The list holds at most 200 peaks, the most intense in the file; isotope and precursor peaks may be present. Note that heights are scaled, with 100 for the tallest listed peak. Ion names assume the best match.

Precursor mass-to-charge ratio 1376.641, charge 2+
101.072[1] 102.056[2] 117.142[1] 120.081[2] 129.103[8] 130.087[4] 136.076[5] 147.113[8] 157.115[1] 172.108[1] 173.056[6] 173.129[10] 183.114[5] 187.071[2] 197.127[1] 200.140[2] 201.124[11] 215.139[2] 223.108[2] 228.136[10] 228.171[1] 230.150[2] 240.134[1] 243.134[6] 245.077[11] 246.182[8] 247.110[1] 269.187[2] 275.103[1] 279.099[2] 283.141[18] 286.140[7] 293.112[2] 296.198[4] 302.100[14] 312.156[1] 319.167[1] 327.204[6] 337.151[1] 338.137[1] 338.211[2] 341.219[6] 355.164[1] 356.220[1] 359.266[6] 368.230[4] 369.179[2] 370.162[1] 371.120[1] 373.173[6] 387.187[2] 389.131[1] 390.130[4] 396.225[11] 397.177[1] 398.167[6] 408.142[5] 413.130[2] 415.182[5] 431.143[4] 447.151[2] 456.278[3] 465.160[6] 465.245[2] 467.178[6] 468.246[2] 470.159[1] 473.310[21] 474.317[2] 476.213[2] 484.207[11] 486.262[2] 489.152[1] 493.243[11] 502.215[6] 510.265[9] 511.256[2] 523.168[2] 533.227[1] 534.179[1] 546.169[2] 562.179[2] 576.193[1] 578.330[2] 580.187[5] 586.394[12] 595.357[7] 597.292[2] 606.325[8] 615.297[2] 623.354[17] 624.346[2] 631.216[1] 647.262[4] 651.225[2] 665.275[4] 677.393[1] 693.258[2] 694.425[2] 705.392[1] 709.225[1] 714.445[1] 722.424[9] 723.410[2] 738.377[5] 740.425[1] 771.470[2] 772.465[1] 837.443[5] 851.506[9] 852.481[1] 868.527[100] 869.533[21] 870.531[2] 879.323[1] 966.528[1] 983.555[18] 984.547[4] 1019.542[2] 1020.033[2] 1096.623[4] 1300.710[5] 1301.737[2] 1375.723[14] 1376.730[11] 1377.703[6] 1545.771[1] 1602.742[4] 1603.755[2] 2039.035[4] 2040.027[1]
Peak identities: 147.113 [y1] | 246.182 [y2] | 359.266 [y3] | 473.310 [y4] | 586.394 [y5] | 714.445 [y6] | 771.470 [y7] | 868.527 [y8] | 983.555 [y9] | 201.124 [b2] | 486.262 [b5] | 615.297 [b6] | 129.103 [y1-H2O] | 130.087 [y1-NH3] | 228.171 [y2-H2O] | 456.278 [y4-NH3] | 851.506 [y8-NH3] | 966.528 [y9-NH3] | 183.114 [b2-H2O] | 296.198 [b3-H2O] | 468.246 [b5-H2O] | 597.292 [b6-H2O] | 173.129 [a2] | 173.056 [int GD] | 187.071 [int DA] | 200.140 [int IN-CO] | 228.136 [int IN] | 245.077 [int DE] | 275.103 [int EY-H2O] | 279.099 [int YD] | 283.141 [int PGQ] | 286.140 [int IGD] | 293.112 [int EY] | 302.100 [int GDE] | 327.204 [int NLV] | 341.219 [int INL] | 373.173 [int SIGD] | 390.130 [int DEY-H2O] | 396.225 [int PGQI] | 398.167 [int DPGQ] | 408.142 [int DEY] | 415.182 [int IGDE] | 431.143 [int DADE] | 465.160 [int GDEY] | 510.265 [int PGQIN] | 523.168 [int DEYD] | 623.354 [int PGQINL] | 101.072 [imm(Q)] | 102.056 [imm(E)] | 120.081 [imm(F)] | 136.076 [imm(Y)] | 474.317 [y4 13C] | 869.533 [y8 13C] | 870.531 [y8 13C2]
Candidates: {"ISIGDEYDADEDEGFIDPGQINLVK": 0.99}
Intensity explained: 66% | Bonds covered: 12 of 24 | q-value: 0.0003 | Order taken from the database: I1-S2, I3-D5, Y7-I16

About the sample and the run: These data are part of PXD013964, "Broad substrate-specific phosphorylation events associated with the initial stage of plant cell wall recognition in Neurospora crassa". Source species: Neurospora crassa. Sample conditions: strain: FGSC 2489; genotype: wild type; medium: Vogel's salts, pre-grown on 2% sucrose; treatment: cellobiose; dose: 0.5%; time: 2 minute. Digestion: trypsin. Data acquired on Q Exactive.